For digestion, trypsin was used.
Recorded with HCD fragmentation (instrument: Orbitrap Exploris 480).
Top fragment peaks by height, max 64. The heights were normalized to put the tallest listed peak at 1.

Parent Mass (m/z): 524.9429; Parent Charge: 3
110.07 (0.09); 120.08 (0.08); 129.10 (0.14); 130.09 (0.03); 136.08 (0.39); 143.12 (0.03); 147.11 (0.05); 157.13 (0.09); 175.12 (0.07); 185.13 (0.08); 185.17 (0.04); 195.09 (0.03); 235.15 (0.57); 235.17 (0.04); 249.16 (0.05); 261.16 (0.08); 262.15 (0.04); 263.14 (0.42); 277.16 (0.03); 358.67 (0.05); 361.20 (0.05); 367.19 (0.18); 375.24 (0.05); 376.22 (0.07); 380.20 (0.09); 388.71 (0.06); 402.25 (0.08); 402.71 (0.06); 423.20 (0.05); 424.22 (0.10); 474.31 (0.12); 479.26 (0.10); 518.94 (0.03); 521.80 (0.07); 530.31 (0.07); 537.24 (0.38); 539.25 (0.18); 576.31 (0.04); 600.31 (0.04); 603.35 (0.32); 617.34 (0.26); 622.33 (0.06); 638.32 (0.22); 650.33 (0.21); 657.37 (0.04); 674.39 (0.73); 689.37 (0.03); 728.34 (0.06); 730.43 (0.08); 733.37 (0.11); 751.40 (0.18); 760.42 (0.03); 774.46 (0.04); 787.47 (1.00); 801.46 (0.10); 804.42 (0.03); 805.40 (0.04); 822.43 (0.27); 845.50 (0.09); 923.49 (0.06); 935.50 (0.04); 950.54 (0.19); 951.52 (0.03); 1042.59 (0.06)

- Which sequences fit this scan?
  1) HGLDNLTALVDYNK, secure, 99%

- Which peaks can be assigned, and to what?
  y1 147.11, y2 261.16, y3 424.22, y4 539.25, y5 638.32, y6 751.40, y7 822.43, y8 923.49, b2 195.09, b4 423.20, b5 537.24, b6 650.33, b9 935.50, y1-H2O 129.10, y1-NH3 130.09, b7-H2O 733.37, b7-H2O^2 367.19, b8-NH3 805.40, b8-H2O^2 402.71, a6 622.33, precursor-H2O^3 518.94, H immonium 110.07, Y immonium 136.08
Likely also present: ELHVPVVALSQLNR, charge 3, m/z 525.64; its peaks: y1 175.12, b3 380.20, y3 402.25, b4 479.26, y4 530.31, b5 576.31, y5 617.34, y6 730.43, b7 774.46, y7 801.46, b8 845.50